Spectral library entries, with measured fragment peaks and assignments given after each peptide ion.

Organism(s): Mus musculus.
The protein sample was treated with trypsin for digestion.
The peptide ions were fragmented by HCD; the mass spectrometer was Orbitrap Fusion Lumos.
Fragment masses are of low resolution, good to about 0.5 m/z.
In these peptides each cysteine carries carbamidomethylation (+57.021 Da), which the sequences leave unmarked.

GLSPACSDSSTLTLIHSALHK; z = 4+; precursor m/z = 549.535
• {852.5, 12}
• {805.7, 19} (y7 or y15^2+)
• {754.5, 13}
• {753.4, 54}
• {752.3, 15} (b15^2+)
• {733.5, 15}
• {732.5, 31}
• {731.6, 21}
• {704.9, 32} (y13^2+)
• {692.6, 33} (y6)
• {675.9, 46} (y19^3+)
• {670.1, 21}
• {661.0, 100} (y12^2+)
• {647.3, 33}
• {646.6, 30}
• {641.2, 16}
• {635.2, 18}
• {618.1, 20}
• {617.4, 21} (y11^2+)
• {606.5, 17}
• {605.4, 24}
• {603.2, 14}
• {567.1, 34} (y10^2+)
• {555.5, 15} (y5)
• {541.0, 26}
• {532.4, 51} (b11^2+)
• {531.2, 21}
• {511.3, 14}
• {510.5, 41} (y9^2+)
• {505.3, 40}
• {504.3, 44}
• {498.2, 18}
• {494.3, 12}
• {493.4, 28}
• {491.3, 11}
• {490.3, 18}
• {487.7, 12}
• {476.4, 26}
• {460.0, 14} (y8^2+)
• {448.5, 13}
• {447.1, 13}
• {440.1, 11}
• {426.4, 14} (b5)
• {366.4, 17}
• {347.4, 16}
• {346.6, 16}
• {345.2, 19}
• {284.3, 13} (y2)
• {258.3, 21} (b3)
• {247.3, 17}
• {246.3, 59}
• {219.4, 46}
• {215.4, 14}
• {201.2, 16}
• {191.3, 32}
• {187.3, 17}
• {185.2, 13}
• {171.2, 36} (b2)
• {147.1, 24} (y1)
• {143.3, 79} (a2)
• {129.2, 13}
• {120.1, 24}
• {110.2, 19} (immonium H)
• {104.2, 23}
Estimated probability: 99%

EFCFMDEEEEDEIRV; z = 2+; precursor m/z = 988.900
• {1393.7, 17} (y11)
• {1264.0, 18}
• {1262.7, 39} (y10)
• {1261.1, 11}
• {1260.0, 18}
• {1251.4, 11}
• {1242.6, 11}
• {1228.8, 10}
• {1147.6, 19} (y9)
• {786.4, 11}
• {760.5, 19} (y6)
• {736.3, 30}
• {727.4, 9}
• {718.4, 12}
• {717.3, 19}
• {700.3, 11}
• {697.1, 11}
• {673.7, 10}
• {639.4, 10}
• {631.3, 27} (y5)
• {614.3, 12}
• {613.1, 9}
• {604.9, 17}
• {587.1, 10}
• {584.6, 17}
• {580.5, 13}
• {570.1, 11}
• {566.3, 28} (b4-18)
• {554.1, 14}
• {516.3, 19} (y4)
• {510.6, 16}
• {502.2, 10}
• {493.4, 12}
• {490.6, 17}
• {485.2, 12}
• {475.2, 23}
• {453.3, 17}
• {447.4, 14}
• {439.0, 14}
• {437.2, 36} (b3)
• {423.2, 13}
• {419.3, 100} (b3-18)
• {391.2, 12}
• {388.4, 9} (y3 iso1)
• {387.4, 28} (y3)
• {346.2, 12}
• {328.4, 18}
• {327.3, 44}
• {308.1, 22}
• {280.2, 14}
• {274.3, 39} (y2)
• {264.2, 11}
• {259.2, 16} (b2-18)
• {257.3, 16}
• {251.2, 10}
• {249.3, 28} (a2)
• {247.2, 12}
• {231.2, 12}
• {199.4, 29}
• {171.3, 25}
• {133.3, 38}
• {129.3, 10}
• {120.1, 17} (immonium F)
• {101.1, 13}
Estimated probability: 99%

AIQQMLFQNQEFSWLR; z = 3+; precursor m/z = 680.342
• {837.2, 17}
• {787.2, 16}
• {759.1, 15}
• {735.2, 21}
• {727.5, 30}
• {719.2, 20}
• {709.4, 65}
• {708.4, 100} (y5)
• {685.3, 27} (b6)
• {677.7, 20}
• {675.0, 19}
• {672.1, 16}
• {671.4, 21}
• {669.5, 21}
• {663.2, 54}
• {660.1, 22}
• {659.3, 18}
• {649.4, 19}
• {645.6, 23}
• {631.3, 19}
• {622.5, 20}
• {603.1, 19}
• {596.0, 29}
• {572.3, 39} (b5)
• {567.0, 18}
• {566.0, 19}
• {561.3, 81} (y4)
• {557.4, 18}
• {556.0, 19}
• {555.1, 16}
• {544.6, 17}
• {537.4, 21}
• {520.5, 16}
• {519.2, 18}
• {516.5, 17}
• {503.5, 16}
• {501.2, 23}
• {493.1, 18}
• {484.3, 18}
• {474.2, 41} (y3)
• {468.2, 22}
• {466.8, 25}
• {456.5, 40}
• {455.1, 21}
• {441.4, 30} (b4)
• {425.0, 18}
• {417.2, 19}
• {388.2, 15}
• {373.4, 26}
• {371.3, 35}
• {327.3, 17}
• {313.3, 26} (b3)
• {288.3, 22} (y2)
• {276.2, 18}
• {257.3, 38}
• {243.2, 17}
• {228.6, 33}
• {187.4, 31}
• {185.3, 26} (b2)
• {175.4, 25}
• {159.1, 32} (immonium W)
• {157.2, 55} (a2 or y1-18)
• {136.2, 20}
• {120.1, 64} (immonium F)
Estimated probability: 99%